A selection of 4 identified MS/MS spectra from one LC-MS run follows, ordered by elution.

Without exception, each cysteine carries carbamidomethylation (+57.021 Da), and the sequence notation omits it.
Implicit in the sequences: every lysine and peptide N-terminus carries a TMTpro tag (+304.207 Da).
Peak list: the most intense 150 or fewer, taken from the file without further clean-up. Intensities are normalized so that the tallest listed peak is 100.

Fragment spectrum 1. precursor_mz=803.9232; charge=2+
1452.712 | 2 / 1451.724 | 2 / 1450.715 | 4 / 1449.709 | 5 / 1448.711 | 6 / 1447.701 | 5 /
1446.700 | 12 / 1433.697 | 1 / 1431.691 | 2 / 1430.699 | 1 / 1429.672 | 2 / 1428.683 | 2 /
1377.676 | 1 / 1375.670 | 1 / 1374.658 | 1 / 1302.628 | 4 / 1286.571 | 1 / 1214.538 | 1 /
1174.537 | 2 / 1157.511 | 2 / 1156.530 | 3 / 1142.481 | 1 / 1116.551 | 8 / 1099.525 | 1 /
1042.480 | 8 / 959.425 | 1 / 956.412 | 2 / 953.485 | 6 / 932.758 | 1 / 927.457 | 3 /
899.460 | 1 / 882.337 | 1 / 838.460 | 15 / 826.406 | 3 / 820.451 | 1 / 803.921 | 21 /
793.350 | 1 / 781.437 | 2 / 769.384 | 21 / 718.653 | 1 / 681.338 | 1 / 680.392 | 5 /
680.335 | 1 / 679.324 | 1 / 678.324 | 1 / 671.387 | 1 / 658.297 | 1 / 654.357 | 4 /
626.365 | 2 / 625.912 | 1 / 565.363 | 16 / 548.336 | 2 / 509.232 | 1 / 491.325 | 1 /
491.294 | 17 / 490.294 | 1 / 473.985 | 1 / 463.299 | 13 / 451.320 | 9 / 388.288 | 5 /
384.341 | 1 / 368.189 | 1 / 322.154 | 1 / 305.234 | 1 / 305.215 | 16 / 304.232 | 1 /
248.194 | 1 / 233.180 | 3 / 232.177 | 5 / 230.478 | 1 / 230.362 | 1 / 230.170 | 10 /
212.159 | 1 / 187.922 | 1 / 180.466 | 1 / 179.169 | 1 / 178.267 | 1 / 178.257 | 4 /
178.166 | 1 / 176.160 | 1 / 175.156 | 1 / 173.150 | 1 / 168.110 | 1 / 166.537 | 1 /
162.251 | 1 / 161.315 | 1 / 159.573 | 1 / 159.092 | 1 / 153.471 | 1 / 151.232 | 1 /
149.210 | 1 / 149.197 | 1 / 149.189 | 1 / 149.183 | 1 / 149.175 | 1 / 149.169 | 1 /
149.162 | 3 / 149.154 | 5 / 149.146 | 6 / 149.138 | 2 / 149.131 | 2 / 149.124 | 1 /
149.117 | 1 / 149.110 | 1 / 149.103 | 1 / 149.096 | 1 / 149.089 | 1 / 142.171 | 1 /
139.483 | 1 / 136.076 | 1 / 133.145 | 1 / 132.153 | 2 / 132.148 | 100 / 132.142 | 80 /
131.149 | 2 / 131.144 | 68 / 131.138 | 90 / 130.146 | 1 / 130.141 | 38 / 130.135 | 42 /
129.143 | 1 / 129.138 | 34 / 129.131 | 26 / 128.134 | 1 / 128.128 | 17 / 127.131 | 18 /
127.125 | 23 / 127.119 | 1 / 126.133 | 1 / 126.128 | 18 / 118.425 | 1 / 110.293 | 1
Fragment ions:
451.32	y1
565.36	y2
680.39	y3
781.44	y4
838.46	y5
953.49	y6
1116.55	y7
491.29	b1
654.36	b2
769.38	b3
826.41	b4
927.46	b5
1042.48	b6
1156.53	b7
548.34	y2-NH3
820.45	y5-H2O
1099.53	y7-NH3
463.30	a1
626.37	a2
899.46	a5
803.92	parent^2
136.08	immonium Y
159.09	immonium W
305.22	whole tag
126.13	reporter ion
126.13	reporter ion
127.12	reporter ion
127.13	reporter ion
127.13	reporter ion
128.13	reporter ion
128.13	reporter ion
129.13	reporter ion
129.14	reporter ion
129.14	reporter ion
130.14	reporter ion
130.14	reporter ion
130.15	reporter ion
131.14	reporter ion
131.14	reporter ion
131.15	reporter ion
132.14	reporter ion
132.15	reporter ion
132.15	reporter ion
133.15	reporter ion
What it could be:
* WYN[+0.9840]GTDNK [0.99]
Explained intensity: 84% | Bonds covered: 7 of 7 | Protein match: Aspartate aminotransferase, cytoplasmic (Got1, P05201)

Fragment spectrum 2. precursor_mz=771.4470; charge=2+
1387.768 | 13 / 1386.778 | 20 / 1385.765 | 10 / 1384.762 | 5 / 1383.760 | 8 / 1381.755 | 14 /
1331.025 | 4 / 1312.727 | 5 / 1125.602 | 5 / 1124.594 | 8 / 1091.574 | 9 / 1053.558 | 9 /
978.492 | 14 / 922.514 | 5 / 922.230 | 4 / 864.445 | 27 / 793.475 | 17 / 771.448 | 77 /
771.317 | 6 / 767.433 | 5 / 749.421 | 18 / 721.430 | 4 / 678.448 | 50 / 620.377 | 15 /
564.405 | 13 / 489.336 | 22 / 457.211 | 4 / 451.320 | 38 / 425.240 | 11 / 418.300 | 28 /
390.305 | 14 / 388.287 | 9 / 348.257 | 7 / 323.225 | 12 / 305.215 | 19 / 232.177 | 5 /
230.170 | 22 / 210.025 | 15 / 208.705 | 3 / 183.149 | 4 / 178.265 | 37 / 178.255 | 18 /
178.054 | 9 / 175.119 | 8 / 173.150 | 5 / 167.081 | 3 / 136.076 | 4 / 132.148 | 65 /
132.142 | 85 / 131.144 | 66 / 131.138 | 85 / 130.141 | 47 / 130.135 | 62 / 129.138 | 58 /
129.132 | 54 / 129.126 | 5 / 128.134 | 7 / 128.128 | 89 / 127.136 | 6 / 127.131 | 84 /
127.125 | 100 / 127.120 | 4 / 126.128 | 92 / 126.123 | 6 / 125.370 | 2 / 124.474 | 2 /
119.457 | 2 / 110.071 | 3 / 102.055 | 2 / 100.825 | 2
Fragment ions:
451.32	y1
564.41	y2
678.45	y3
793.48	y4
922.51	y5
1053.56	y6
1124.59	y7
418.30	b1
489.34	b2
620.38	b3
749.42	b4
864.45	b5
978.49	b6
1091.57	b7
390.31	a1
771.45	parent^2
102.06	immonium E
305.22	whole tag
126.12	reporter ion
126.13	reporter ion
127.12	reporter ion
127.13	reporter ion
127.13	reporter ion
127.14	reporter ion
128.13	reporter ion
128.13	reporter ion
129.13	reporter ion
129.13	reporter ion
129.14	reporter ion
130.14	reporter ion
130.14	reporter ion
131.14	reporter ion
131.14	reporter ion
132.14	reporter ion
132.15	reporter ion
1125.60	y7 iso1
What it could be:
* LAMEN[+0.9840]NIK [0.99]
Explained intensity: 82% | Bonds covered: 7 of 7 | Protein match: Lipoamide acyltransferase component of branched-chain alpha-keto acid dehydrogenase complex, mitochondrial (Dbt, P53395)

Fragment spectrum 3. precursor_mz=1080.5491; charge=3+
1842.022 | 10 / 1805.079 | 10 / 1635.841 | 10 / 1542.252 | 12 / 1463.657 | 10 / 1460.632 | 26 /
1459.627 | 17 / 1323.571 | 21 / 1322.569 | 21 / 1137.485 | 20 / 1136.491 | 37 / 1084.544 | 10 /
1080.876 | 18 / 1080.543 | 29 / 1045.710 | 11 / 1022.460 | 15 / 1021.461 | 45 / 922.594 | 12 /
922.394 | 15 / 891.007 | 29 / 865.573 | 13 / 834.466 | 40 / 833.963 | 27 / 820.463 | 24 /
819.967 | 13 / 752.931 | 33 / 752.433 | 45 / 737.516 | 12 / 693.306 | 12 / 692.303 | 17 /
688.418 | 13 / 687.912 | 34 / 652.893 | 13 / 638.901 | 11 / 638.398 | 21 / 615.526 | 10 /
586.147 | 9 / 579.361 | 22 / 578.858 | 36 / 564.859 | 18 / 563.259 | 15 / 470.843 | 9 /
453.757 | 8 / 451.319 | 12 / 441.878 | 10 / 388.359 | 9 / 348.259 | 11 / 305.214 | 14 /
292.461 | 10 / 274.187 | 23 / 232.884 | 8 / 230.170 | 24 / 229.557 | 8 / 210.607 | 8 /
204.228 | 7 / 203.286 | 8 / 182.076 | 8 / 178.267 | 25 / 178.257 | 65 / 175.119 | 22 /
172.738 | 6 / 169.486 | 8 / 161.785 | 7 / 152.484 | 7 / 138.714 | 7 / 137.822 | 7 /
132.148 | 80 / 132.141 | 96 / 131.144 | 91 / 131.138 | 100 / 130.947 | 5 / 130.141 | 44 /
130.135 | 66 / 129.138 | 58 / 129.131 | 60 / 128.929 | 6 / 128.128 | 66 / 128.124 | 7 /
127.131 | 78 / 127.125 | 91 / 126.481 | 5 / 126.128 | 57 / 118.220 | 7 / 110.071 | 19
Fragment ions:
175.12	y1
274.19	y2
563.26	y4
692.30	y5
922.39	y7
1021.46	y8
1136.49	y9
1322.57	y10
1459.63	y11
737.52	b1
865.57	b2
922.59	b3
578.86	b5^2
687.91	b7^2
752.43	b8^2
833.96	b9^2
110.07	immonium H
305.21	whole tag
126.13	reporter ion
127.13	reporter ion
127.13	reporter ion
128.12	reporter ion
128.13	reporter ion
129.13	reporter ion
129.14	reporter ion
130.14	reporter ion
130.14	reporter ion
131.14	reporter ion
131.14	reporter ion
132.14	reporter ion
132.15	reporter ion
579.36	b5^2 iso1
688.42	b7^2 iso1
693.31	y5 iso1
752.93	b8^2 iso1
834.47	b9^2 iso1
1022.46	y8 iso1
1137.49	y9 iso1
1323.57	y10 iso1
1460.63	y11 iso1
What it could be:
* KQGPHFAEYLHWDVTEECEVR at M+1 [0.99]
Explained intensity: 73% | Bonds covered: 16 of 20 | Protein match: Myomesin 2 (Myom2, Q14BI5)

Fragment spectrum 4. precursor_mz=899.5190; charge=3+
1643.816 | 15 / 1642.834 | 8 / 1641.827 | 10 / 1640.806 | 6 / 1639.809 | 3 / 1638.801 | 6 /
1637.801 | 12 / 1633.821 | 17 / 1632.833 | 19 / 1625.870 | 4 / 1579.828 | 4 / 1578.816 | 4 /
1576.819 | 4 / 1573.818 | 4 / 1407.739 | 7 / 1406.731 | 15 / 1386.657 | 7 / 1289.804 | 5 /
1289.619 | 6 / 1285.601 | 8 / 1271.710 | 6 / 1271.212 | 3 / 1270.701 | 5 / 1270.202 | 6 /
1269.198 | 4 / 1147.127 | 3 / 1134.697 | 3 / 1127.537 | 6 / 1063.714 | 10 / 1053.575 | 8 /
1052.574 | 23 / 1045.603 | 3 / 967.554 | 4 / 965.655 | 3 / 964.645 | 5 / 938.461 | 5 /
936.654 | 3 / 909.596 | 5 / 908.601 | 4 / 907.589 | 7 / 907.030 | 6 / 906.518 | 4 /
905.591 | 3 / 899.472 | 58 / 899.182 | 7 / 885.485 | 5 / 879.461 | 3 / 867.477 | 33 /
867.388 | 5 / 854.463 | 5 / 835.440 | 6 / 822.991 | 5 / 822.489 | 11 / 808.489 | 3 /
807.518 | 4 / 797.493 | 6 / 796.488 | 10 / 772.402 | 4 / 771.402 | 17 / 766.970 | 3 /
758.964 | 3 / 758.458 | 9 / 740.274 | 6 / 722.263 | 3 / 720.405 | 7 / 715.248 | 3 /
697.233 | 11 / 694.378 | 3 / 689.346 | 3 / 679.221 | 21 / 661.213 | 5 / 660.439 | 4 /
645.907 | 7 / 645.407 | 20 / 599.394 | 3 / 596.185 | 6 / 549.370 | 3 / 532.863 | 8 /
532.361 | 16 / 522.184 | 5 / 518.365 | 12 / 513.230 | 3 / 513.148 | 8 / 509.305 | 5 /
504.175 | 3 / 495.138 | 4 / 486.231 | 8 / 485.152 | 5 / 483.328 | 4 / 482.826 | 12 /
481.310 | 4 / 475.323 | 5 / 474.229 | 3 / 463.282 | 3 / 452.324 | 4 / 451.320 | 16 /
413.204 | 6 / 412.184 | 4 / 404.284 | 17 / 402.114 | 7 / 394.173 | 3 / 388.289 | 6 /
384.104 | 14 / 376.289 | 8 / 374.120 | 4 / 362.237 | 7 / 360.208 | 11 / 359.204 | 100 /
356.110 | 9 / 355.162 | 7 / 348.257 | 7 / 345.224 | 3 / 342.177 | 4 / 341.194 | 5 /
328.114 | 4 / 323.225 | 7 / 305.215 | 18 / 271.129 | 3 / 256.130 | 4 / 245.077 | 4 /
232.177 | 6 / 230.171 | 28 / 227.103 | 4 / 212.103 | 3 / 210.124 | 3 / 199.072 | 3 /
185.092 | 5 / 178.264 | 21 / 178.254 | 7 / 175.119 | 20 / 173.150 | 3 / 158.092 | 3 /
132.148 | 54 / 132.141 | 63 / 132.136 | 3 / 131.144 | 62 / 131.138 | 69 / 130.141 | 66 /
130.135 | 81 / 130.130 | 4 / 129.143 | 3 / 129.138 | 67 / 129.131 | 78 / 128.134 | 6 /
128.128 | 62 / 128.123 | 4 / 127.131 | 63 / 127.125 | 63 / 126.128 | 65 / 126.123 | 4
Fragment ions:
175.12	y1
359.20	y3
474.23	y4
771.40	y7
1052.57	y10
1406.73	y13
1632.83	y15
404.28	b1
475.32	b2
964.65	b4
482.83	b4^2
1063.71	b5
532.36	b5^2
1289.80	b7
645.41	b7^2
758.46	b9^2
822.49	b10^2
158.09	y1-NH3
341.19	y3-H2O
342.18	y3-NH3
376.29	a1
936.65	a4
899.18	parent^3
355.16	PEQ internal
413.20	PSLD internal
660.44	AGKV internal
305.22	whole tag
126.12	reporter ion
126.13	reporter ion
127.13	reporter ion
127.13	reporter ion
128.12	reporter ion
128.13	reporter ion
128.13	reporter ion
129.13	reporter ion
129.14	reporter ion
129.14	reporter ion
130.13	reporter ion
130.14	reporter ion
130.14	reporter ion
131.14	reporter ion
131.14	reporter ion
132.14	reporter ion
132.14	reporter ion
132.15	reporter ion
360.21	y3 iso1
483.33	b4^2 iso1
532.86	b5^2 iso1
645.91	b7^2 iso1
758.96	b9^2 iso1
772.40	y7 iso1
822.99	b10^2 iso1
965.66	b4 iso1
1053.58	y10 iso1
1407.74	y13 iso1
What it could be:
* VAGKVPEPEQPALPSLDPSR at M+1 [0.99]
Explained intensity: 65% | Bonds covered: 11 of 19 | Protein match: Protein phosphatase 1 regulatory subunit 12C (Ppp1r12c, Q3UMT1)

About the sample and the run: The biological material was derived from Mus musculus. Conditions of this sample: material: heart. Proteolytic enzyme: trypsin. Spectra were acquired by HCD fragmentation; the instrument was Orbitrap Fusion Lumos.